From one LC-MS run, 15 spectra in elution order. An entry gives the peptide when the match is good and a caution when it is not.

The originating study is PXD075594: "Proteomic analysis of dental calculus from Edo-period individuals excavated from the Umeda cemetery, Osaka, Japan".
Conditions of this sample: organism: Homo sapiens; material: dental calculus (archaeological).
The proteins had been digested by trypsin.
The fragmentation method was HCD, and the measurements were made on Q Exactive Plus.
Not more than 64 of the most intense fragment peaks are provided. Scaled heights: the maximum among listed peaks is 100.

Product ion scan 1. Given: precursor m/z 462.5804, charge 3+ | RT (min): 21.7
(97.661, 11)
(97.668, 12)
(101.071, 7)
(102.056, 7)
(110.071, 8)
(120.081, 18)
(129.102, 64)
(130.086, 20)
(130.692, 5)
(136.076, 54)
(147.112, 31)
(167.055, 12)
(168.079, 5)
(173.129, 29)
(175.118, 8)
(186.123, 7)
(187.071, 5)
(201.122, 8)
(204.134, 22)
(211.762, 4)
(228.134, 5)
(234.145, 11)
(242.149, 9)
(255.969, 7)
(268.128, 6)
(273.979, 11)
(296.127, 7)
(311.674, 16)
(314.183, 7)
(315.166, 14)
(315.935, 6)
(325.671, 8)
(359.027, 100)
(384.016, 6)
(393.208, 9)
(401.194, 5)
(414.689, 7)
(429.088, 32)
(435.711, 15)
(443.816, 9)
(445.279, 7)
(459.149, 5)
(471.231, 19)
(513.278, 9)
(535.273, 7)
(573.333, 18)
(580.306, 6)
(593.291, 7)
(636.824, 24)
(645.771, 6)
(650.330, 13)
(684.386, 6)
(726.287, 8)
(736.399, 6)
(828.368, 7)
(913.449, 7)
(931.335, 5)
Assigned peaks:
immonium Q: 101.07
immonium E: 102.06
immonium H: 110.07
y1-H2O: 129.10
y1-NH3: 130.09
immonium Y: 136.08
y1: 147.11
y2-H2O: 186.12
y2: 204.13
b2: 228.13
internal GAL: 242.15
y3-H2O: 314.18
y3-NH3: 315.17
b5 2+: 325.67
b7 2+: 435.71
y4: 445.28
b8 2+: 471.23
b4: 513.28
y6: 573.33
y11 2+: 636.82
b5: 650.33
y7: 736.40
Sequence: LNERHYGALQGK
Conf.: 99%

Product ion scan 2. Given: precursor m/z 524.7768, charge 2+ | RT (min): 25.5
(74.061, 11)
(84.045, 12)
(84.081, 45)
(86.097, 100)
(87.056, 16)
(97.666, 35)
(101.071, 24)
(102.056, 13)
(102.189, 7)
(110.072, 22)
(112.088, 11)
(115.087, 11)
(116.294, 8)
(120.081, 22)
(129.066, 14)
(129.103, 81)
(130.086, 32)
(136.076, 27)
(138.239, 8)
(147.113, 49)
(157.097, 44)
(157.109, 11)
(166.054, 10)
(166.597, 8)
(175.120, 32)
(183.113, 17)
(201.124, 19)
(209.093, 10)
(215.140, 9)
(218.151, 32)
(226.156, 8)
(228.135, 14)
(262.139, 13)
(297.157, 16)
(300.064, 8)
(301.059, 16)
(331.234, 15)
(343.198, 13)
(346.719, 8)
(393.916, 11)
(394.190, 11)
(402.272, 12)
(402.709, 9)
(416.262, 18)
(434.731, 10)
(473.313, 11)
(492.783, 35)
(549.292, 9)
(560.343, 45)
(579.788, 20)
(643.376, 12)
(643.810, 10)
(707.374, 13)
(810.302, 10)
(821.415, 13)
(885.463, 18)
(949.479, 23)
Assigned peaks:
immonium K-NH3: 84.08
immonium L/I: 86.10
immonium N: 87.06
internal GA-CO: 101.07
internal GA: 129.07
a2: 129.10
y1-NH3: 130.09
y1: 147.11
b2: 157.10
y2-NH3: 201.12
y2: 218.15
b3: 228.14
y3: 331.23
internal SAAL: 343.20
y4: 402.27
y5: 473.31
y6: 560.34
y7-CH4SO: 643.38
y7: 707.37
y8: 821.42
y10: 949.48
Sequence: VGANM(+15.99)SAALAK
Conf.: 99%

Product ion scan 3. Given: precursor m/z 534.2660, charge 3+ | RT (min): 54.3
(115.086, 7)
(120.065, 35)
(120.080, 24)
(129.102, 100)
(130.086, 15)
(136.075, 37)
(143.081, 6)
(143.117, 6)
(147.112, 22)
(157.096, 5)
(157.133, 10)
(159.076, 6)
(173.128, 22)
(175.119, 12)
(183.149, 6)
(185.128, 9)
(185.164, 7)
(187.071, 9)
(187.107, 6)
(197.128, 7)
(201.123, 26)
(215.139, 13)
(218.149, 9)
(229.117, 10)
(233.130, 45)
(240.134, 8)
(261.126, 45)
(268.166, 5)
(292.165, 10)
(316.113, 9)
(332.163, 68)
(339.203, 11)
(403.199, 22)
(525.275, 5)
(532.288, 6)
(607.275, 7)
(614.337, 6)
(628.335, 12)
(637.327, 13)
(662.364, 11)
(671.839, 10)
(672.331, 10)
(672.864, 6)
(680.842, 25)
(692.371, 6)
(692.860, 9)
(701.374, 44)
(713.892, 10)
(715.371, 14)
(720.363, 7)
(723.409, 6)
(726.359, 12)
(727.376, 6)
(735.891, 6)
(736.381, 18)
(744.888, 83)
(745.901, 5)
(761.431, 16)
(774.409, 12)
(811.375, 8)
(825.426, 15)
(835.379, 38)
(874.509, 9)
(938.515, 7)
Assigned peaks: nothing assigned
Sequence: none found

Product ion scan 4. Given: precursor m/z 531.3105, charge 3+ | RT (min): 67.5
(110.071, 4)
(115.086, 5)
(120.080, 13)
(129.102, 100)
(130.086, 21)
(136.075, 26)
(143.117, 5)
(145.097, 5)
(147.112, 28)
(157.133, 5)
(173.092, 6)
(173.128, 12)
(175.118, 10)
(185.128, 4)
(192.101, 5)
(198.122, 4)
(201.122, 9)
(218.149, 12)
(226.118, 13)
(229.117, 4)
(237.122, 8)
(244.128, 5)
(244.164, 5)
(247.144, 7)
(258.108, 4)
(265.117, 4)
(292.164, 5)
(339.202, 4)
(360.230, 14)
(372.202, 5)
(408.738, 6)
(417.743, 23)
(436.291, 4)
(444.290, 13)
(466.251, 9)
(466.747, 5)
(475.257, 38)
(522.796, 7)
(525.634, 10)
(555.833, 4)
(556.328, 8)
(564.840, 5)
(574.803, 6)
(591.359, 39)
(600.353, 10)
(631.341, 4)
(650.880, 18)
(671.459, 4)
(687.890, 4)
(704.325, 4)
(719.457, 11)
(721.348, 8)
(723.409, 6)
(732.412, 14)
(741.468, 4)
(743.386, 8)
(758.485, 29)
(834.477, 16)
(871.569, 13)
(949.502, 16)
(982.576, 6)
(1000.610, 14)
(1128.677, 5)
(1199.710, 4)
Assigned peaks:
y1-H2O: 129.10
y1-NH3: 130.09
immonium Y: 136.08
internal TA-CO: 145.10
y1: 147.11
internal LA-CO: 157.13
internal TA: 173.09
internal LA: 185.13
y2-NH3: 201.12
y2: 218.15
internal YT-CO: 237.12
internal QE: 258.11
internal YT: 265.12
b2: 292.16
y8 2+: 436.29
precursor-NH3 3+: 525.63
y10-H2O 2+: 555.83
y10-NH3 2+: 556.33
y10 2+: 564.84
b10 2+: 574.80
y11 2+: 600.35
b11 2+: 631.34
y12 2+: 650.88
y6: 671.46
b12 2+: 687.89
b6-NH3: 704.33
b6: 721.35
b13 2+: 723.41
y13 2+: 732.41
y7: 758.49
y8: 871.57
y9: 1000.61
y10: 1128.68
y11: 1199.71
Sequence: KYTAQEISARILAK
Conf.: 99%

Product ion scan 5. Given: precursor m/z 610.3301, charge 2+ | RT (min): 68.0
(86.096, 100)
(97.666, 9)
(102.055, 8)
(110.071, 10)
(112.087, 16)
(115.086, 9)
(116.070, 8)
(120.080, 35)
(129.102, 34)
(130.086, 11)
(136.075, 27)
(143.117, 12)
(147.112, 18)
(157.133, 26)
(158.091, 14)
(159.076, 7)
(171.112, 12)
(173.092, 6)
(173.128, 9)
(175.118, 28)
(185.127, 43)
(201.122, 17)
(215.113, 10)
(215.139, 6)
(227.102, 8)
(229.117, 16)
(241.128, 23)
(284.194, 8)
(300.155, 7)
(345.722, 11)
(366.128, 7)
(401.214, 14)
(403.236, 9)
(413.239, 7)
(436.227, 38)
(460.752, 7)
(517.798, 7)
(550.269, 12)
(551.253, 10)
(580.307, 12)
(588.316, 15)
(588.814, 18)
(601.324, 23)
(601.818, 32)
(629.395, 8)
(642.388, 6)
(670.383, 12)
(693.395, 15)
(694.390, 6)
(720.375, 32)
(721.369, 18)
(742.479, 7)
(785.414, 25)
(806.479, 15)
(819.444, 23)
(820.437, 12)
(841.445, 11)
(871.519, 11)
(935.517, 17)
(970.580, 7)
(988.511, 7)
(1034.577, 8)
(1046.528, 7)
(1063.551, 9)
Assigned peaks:
immonium L/I: 86.10
immonium R-NH3: 112.09
a1: 116.07
immonium F: 120.08
internal GI-CO: 143.12
y1-NH3: 158.09
internal GI: 171.11
y1: 175.12
y2-NH3: 215.11
b2-H2O: 227.10
b3: 401.21
y4: 436.23
y5: 550.27
precursor-H2O 2+: 601.32
precursor-NH3 2+: 601.82
a6: 642.39
b6: 670.38
y7: 720.38
y8: 819.44
b8: 841.45
b9: 988.51
Sequence: (+42.01)-TTRVGINGFGR
Conf.: 99%

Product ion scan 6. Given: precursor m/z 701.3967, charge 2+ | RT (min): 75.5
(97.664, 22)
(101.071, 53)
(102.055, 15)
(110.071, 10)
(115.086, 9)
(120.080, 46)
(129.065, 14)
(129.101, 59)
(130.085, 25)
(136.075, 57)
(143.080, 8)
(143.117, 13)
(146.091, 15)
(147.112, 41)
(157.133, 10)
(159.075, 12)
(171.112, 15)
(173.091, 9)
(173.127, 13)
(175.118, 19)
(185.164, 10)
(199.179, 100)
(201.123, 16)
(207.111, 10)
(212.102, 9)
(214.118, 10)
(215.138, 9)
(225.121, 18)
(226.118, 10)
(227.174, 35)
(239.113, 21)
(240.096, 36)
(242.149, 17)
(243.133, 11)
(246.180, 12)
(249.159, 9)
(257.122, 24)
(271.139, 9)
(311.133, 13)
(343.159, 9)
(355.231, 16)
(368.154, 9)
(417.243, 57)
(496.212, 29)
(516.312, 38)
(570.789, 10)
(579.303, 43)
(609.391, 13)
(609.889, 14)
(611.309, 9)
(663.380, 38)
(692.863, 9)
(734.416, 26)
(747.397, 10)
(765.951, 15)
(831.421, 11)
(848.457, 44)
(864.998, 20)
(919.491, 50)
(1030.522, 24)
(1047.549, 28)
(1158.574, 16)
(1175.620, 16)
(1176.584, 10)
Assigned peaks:
immonium Q: 101.07
immonium F: 120.08
y1-H2O: 129.10
y1-NH3: 130.09
y1: 147.11
a2: 199.18
internal NV: 214.12
b2: 227.17
internal IQ: 242.15
y2: 246.18
internal QQ: 257.12
internal VGN: 271.14
b3: 355.23
y4: 417.24
y5: 516.31
y6: 663.38
y7: 734.42
y8-NH3: 831.42
y8: 848.46
y9: 919.49
y10-NH3: 1030.52
y10: 1047.55
y11-NH3: 1158.57
y11: 1175.62
Sequence: LIQQANAFVGNVK
Conf.: 99%

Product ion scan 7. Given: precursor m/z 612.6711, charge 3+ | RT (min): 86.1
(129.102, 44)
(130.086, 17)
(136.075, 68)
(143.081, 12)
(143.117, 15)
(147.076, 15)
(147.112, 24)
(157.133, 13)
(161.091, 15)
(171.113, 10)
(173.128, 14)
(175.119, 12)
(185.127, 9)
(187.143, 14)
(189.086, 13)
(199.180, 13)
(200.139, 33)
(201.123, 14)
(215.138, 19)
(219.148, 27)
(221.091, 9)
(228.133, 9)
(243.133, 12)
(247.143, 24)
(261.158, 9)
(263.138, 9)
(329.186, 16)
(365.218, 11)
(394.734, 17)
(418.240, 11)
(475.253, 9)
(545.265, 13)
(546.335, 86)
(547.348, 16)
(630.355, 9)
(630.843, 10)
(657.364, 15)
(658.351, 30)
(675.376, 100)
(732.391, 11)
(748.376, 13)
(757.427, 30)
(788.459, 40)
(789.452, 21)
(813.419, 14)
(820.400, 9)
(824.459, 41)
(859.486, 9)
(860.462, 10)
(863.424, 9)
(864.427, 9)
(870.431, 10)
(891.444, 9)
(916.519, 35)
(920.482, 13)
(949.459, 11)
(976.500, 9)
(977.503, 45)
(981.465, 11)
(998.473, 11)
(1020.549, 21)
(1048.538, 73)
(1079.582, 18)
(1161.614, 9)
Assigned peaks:
y1-H2O: 129.10
y1-NH3: 130.09
immonium Y: 136.08
y1: 147.11
internal AL-CO: 157.13
a2: 161.09
internal AL: 185.13
b2: 189.09
internal LE-CO: 215.14
internal YG: 221.09
internal LE: 243.13
internal VY: 263.14
y6-H2O 2+: 329.19
y7 2+: 394.73
b5: 545.27
y5: 546.34
a6: 630.36
y6-H2O: 657.36
b6: 658.35
y6: 675.38
y7: 788.46
y15 2+: 824.46
y9: 916.52
b8: 920.48
b9: 977.50
a10: 1020.55
b10: 1048.54
y10: 1079.58
b11: 1161.61
Sequence: STAERIVYGALEGVRSK
Conf.: 99%

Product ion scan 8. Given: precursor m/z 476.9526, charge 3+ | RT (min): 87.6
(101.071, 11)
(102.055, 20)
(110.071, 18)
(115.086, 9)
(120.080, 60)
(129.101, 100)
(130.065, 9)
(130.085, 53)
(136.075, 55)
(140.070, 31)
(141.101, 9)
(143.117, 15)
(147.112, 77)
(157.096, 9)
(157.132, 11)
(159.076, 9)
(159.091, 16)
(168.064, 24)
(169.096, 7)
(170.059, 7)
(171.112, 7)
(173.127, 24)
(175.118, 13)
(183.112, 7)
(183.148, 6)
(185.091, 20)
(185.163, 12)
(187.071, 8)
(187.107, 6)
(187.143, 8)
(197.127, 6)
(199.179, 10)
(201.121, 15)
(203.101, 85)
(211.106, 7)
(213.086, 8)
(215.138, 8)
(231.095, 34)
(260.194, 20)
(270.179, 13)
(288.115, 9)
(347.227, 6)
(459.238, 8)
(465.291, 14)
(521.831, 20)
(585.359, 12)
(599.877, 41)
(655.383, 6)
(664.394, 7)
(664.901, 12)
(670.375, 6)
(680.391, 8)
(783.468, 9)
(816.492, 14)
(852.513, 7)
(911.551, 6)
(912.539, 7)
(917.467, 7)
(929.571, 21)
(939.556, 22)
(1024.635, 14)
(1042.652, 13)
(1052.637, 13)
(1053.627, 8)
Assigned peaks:
immonium E: 102.06
y1-H2O: 129.10
y1-NH3: 130.09
y1: 147.11
a2: 203.10
b2-H2O: 213.09
b2: 231.10
y2: 260.19
internal GVI: 270.18
b3: 288.12
y3: 347.23
y8 2+: 465.29
y9 2+: 521.83
y11 2+: 599.88
y12-H2O 2+: 655.38
y12 2+: 664.39
y7: 816.49
y8-H2O: 911.55
y8-NH3: 912.54
y8: 929.57
y9-H2O: 1024.64
y9: 1042.65
Sequence: TEGVILARELSIK
Conf.: 99%

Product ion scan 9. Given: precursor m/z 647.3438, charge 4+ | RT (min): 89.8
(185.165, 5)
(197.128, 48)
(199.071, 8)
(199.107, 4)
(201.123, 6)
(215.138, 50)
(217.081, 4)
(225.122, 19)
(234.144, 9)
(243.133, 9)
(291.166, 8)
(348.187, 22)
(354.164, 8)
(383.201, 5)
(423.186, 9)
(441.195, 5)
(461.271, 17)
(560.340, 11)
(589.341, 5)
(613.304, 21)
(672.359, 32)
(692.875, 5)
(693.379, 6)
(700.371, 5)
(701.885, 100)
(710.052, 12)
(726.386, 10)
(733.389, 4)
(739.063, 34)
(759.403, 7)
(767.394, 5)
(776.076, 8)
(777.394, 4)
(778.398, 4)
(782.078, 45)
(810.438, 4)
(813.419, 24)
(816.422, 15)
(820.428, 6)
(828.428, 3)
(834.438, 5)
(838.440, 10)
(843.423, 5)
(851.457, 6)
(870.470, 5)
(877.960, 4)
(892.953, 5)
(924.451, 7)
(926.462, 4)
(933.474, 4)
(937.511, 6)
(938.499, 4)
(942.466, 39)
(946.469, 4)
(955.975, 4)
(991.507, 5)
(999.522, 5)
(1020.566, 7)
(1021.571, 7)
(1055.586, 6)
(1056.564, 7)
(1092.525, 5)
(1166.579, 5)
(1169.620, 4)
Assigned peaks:
internal ES-H2O: 199.07
internal SL: 201.12
a2: 215.14
internal ES: 217.08
b2-H2O: 225.12
y2: 234.14
b2: 243.13
y3: 291.17
y4: 348.19
b3-H2O: 354.16
internal PER: 383.20
b4-H2O: 441.20
y5: 461.27
y6: 560.34
y19 3+: 672.36
y13-H2O 2+: 692.88
y13-NH3 2+: 693.38
y13 2+: 701.89
y20 3+: 710.05
y21 3+: 739.06
y14 2+: 759.40
y22 3+: 782.08
y15 2+: 816.42
b8-H2O: 838.44
y17-NH3 2+: 892.95
b9-H2O: 937.51
b9-NH3: 938.50
y19-NH3 2+: 999.52
y10: 1020.57
y10 13C: 1021.57
b11-H2O: 1166.58
Sequence: EIESLGRAVNDPERPYTVVLGGSK
Conf.: 99%

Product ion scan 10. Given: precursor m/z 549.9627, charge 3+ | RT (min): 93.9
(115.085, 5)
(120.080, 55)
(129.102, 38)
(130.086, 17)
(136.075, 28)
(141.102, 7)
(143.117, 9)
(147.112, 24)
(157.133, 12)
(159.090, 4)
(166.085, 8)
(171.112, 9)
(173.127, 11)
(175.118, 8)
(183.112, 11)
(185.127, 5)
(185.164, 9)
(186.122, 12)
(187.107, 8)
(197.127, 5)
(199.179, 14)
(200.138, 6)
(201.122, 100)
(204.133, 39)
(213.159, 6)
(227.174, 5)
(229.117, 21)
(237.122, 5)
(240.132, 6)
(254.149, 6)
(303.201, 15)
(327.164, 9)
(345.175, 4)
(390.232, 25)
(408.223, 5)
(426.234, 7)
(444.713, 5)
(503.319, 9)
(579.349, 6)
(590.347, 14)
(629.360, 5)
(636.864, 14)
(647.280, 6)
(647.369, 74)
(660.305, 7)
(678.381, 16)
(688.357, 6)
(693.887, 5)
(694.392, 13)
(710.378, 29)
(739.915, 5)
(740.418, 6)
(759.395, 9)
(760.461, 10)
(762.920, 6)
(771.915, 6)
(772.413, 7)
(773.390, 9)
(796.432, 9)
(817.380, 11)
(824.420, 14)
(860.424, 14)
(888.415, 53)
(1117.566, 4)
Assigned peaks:
y1-H2O: 129.10
y1-NH3: 130.09
internal LG-CO: 143.12
y1: 147.11
internal AI-CO: 157.13
internal LG: 171.11
internal AI: 185.13
y2-H2O: 186.12
y2-NH3: 187.11
a2: 201.12
y2: 204.13
b2: 229.12
y3: 303.20
internal GSLS: 345.18
y4: 390.23
b8 2+: 444.71
y5: 503.32
y12 2+: 579.35
y6: 590.35
y7-H2O: 629.36
y13 2+: 636.86
b5: 647.28
y7: 647.37
y14-CH4SO 2+: 678.38
y14 2+: 710.38
b7: 817.38
b8-CH4SO: 824.42
a8: 860.42
b8: 888.42
Sequence: DLM(+15.99)DRLGAIGSLSVGK
Conf.: 99%

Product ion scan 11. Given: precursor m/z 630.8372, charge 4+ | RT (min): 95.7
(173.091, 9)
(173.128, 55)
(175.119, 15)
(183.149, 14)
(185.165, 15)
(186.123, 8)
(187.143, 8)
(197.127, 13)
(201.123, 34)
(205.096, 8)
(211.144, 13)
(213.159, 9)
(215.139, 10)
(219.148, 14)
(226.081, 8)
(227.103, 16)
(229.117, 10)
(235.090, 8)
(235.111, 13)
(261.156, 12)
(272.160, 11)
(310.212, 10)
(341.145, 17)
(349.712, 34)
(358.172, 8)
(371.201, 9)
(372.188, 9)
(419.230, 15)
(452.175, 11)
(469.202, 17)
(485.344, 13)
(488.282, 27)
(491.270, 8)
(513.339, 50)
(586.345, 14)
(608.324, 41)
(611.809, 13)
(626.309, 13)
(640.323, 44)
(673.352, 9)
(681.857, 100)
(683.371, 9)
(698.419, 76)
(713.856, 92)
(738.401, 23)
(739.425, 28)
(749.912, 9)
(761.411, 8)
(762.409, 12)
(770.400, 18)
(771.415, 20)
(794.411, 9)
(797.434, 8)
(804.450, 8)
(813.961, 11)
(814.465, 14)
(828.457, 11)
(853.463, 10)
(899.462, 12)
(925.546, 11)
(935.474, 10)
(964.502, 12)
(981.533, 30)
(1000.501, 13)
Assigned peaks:
y1: 175.12
internal ITG: 272.16
internal PEN: 341.15
internal PENQ: 469.20
a5: 485.34
b9 2+: 491.27
b5: 513.34
y5-CH4SO: 586.35
y12-CH4SO 2+: 608.32
y11 2+: 611.81
y12 2+: 640.32
y13-CH4SO 2+: 681.86
y13 2+: 713.86
y14-CH4SO 2+: 738.40
b7: 739.43
y14 2+: 770.40
b9-NH3: 964.50
b9: 981.53
Sequence: KITGLPENQIFGSGTVLDTARM(+15.99)R
Conf.: 90%

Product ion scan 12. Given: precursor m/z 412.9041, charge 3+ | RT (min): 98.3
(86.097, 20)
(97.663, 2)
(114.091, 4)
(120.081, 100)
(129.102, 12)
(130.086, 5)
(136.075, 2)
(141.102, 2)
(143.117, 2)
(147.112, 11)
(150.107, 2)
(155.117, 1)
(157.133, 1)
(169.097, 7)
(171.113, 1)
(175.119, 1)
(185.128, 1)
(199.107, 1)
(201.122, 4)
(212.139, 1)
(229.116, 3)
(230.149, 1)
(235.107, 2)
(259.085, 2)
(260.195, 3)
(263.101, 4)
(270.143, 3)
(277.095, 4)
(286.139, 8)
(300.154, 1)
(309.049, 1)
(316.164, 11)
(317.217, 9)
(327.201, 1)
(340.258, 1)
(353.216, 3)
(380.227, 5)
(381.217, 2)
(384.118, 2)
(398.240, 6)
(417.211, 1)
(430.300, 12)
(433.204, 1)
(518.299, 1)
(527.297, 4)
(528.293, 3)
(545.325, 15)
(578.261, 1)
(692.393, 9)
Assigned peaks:
immonium L/I: 86.10
immonium F: 120.08
y1-H2O: 129.10
y1-NH3: 130.09
internal PA-CO: 141.10
internal LG-CO: 143.12
y1: 147.11
internal PA: 169.10
internal LG: 171.11
internal TP: 199.11
internal DL-CO: 201.12
b2-H2O: 212.14
internal DL: 229.12
b2: 230.15
internal FD-CO: 235.11
y2: 260.20
internal FD: 263.10
internal TPA: 270.14
internal DLG: 286.14
internal PAF: 316.16
y3: 317.22
b3: 327.20
b4-H2O: 380.23
b4: 398.24
internal TPAF: 417.21
y4: 430.30
internal FDLG: 433.20
b5-H2O: 527.30
y5: 545.33
internal PAFFD: 578.26
y6: 692.39
Sequence: KTPAFFDLGLK
Conf.: 99%

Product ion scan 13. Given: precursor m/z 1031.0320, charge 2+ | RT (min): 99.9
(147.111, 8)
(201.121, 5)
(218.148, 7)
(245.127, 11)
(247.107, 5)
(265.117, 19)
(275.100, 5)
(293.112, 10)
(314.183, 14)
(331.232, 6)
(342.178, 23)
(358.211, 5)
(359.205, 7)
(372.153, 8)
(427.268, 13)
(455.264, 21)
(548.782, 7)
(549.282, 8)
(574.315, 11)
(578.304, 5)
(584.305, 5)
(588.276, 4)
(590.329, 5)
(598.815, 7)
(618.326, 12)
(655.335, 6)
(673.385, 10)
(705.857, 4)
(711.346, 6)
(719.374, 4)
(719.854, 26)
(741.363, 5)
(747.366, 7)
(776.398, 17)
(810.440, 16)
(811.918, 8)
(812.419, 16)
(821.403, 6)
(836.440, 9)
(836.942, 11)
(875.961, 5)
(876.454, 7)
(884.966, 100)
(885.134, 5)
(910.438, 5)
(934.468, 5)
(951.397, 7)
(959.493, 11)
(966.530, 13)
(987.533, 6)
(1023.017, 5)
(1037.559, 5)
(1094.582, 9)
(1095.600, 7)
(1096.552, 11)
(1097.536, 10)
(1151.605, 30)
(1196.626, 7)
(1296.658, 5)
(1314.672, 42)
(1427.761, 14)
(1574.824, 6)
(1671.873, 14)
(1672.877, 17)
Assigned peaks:
y1: 147.11
y2-NH3: 201.12
y2: 218.15
internal PF: 245.13
a2: 265.12
b2-H2O: 275.10
b2: 293.11
y3: 331.23
internal PPF: 342.18
internal PFI: 358.21
b3-H2O: 372.15
internal PPFI: 455.26
y5: 574.32
internal PPFIY: 618.33
y6: 673.39
a6: 719.37
b6: 747.37
y7: 810.44
y16 2+: 836.44
y16 2+ 13C: 836.94
y17-H2O 2+: 875.96
y17-NH3 2+: 876.45
y17 2+: 884.97
b7: 910.44
y9: 966.53
y10: 1037.56
y11: 1094.58
y12: 1151.61
y13-H2O: 1296.66
y13: 1314.67
y14: 1427.76
y15: 1574.82
y16: 1671.87
y16 13C: 1672.88
Sequence: EYPPFIYGGAGVHVNELAK
Conf.: 90%

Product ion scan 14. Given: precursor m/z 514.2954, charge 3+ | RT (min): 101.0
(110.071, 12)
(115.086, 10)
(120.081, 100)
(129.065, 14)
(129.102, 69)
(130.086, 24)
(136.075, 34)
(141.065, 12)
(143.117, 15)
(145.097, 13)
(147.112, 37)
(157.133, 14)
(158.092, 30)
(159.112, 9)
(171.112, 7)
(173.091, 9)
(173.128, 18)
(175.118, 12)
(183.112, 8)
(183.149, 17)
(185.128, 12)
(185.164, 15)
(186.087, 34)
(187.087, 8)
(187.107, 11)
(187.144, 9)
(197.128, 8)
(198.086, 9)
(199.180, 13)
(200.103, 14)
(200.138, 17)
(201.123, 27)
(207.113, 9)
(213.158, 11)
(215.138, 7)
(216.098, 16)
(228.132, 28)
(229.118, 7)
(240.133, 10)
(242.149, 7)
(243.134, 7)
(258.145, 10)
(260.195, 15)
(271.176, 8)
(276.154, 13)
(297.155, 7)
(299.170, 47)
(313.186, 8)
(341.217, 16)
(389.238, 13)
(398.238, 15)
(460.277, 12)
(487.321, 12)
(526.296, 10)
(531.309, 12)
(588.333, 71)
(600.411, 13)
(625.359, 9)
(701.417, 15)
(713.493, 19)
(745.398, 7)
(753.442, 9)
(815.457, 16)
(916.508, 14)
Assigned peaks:
y1-H2O: 129.10
y1-NH3: 130.09
y1: 147.11
a2: 158.09
b2: 186.09
internal GAA: 200.10
internal IGA: 242.15
y2-H2O: 258.15
a3: 271.18
y2: 276.15
b3: 299.17
internal IGAA: 313.19
internal IVQ: 341.22
y3: 389.24
b4: 398.24
y4: 460.28
b5: 526.30
y5: 531.31
y6: 588.33
b6: 625.36
y7: 701.42
y8: 815.46
y9: 916.51
Sequence: NAIVQVTNIGAALEK
Conf.: 99%

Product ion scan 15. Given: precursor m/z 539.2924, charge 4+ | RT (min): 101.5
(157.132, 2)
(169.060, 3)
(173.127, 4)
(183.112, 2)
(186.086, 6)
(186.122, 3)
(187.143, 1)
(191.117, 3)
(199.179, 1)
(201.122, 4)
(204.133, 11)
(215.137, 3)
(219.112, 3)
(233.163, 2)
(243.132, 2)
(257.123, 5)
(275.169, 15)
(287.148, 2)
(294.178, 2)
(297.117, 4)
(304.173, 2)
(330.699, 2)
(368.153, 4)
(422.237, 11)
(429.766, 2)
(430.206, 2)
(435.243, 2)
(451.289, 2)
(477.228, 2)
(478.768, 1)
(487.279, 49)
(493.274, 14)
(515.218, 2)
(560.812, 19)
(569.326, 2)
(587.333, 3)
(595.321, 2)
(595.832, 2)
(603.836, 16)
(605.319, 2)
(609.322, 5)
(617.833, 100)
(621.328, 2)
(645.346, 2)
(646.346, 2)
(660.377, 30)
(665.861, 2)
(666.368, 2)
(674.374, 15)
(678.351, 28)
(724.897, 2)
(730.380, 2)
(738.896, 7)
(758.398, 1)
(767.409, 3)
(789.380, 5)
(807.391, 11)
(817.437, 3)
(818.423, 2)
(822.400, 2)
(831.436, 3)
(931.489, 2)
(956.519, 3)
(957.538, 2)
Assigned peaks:
internal LS-CO: 173.13
internal LS-H2O: 183.11
internal GQ: 186.09
y2-H2O: 186.12
internal AF-CO: 191.12
internal LS: 201.12
y2: 204.13
internal IE-CO: 215.14
internal AF: 219.11
internal IE: 243.13
internal GQA: 257.12
y3: 275.17
b2-NH3: 287.15
b2: 304.17
b5 2+: 330.70
y4: 422.24
b7 2+: 429.77
b8-NH3 2+: 478.77
b8 2+: 487.28
y5: 493.27
b9 2+: 560.81
b10-NH3 2+: 609.32
b10 2+: 617.83
y6: 621.33
b11-NH3 2+: 665.86
b11-NH3 2+ 13C: 666.37
b11 2+: 674.37
y7: 678.35
b12-NH3 2+: 730.38
b12 2+: 738.90
b13-H2O 2+: 758.40
b13 2+: 767.41
y8-H2O: 789.38
y8: 807.39
b14 2+: 831.44
b16-H2O 2+: 931.49
b8-NH3: 956.52
Sequence: FRLSRVVDFNIEGQAFAGK
Conf.: 99%